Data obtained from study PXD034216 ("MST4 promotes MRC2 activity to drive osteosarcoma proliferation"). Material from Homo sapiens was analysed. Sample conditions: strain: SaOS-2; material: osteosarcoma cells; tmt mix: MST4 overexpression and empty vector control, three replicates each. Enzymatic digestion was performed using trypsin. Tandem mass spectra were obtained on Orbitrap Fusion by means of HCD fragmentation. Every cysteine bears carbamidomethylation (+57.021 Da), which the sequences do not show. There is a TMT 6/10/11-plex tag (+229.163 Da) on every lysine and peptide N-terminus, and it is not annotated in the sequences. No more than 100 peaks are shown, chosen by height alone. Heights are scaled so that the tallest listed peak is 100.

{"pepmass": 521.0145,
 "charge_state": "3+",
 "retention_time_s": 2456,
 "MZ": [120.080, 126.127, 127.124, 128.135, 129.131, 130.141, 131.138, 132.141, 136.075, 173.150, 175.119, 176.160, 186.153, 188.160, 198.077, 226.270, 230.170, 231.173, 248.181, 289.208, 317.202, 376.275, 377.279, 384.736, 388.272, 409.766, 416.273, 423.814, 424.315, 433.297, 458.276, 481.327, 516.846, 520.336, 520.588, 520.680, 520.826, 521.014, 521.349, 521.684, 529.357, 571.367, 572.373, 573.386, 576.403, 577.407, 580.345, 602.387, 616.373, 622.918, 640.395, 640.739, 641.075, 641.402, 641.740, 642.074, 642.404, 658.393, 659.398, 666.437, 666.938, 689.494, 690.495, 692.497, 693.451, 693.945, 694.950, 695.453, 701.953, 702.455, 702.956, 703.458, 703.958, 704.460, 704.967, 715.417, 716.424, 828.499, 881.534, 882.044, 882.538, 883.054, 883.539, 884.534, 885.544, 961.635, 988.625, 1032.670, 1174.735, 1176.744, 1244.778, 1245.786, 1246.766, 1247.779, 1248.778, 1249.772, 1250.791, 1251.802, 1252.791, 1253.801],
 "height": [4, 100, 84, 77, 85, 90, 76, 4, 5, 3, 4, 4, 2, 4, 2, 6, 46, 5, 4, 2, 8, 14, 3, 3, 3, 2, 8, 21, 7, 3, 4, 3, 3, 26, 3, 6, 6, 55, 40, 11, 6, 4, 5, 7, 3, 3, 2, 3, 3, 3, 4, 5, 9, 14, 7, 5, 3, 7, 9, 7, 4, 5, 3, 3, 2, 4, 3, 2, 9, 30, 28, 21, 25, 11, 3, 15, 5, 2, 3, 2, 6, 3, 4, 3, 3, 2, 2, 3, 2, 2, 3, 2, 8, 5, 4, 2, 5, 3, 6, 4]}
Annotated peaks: reporter = 126.127, reporter = 130.141, reporter = 129.131, reporter = 127.124, reporter = 128.135, reporter = 131.138, prec 3+ = 521.014, cleaved tag = 230.170, prec 3+ iso1 = 521.349, y3 2+ = 423.814, b5 = 715.417, y1 = 376.275, prec 3+ iso2 = 521.684, b1 = 317.202, b2 = 416.273, y3 2+ iso1 = 424.315, y6 2+ = 573.386, b3 = 529.357, b5 iso1 = 716.424, cleaved tag iso1 = 231.173, reporter iso1 = 132.141, y1 iso1 = 377.279, y4 2+ = 481.327, y5 2+ = 516.846, y5 = 1032.670, y7 2+ = 622.918, a2 = 388.272, a1 = 289.208, y4 = 961.635, b6 = 828.499
Match: SVLADIKK (prob. 99%)
Modifications: only the fixed ones; Theoretical neutral mass: 1560.0219 Da; Error: -0.2 ppm; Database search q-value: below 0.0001; Neutral mass: 1560.022 Da; Residues whose order the peaks leave open: none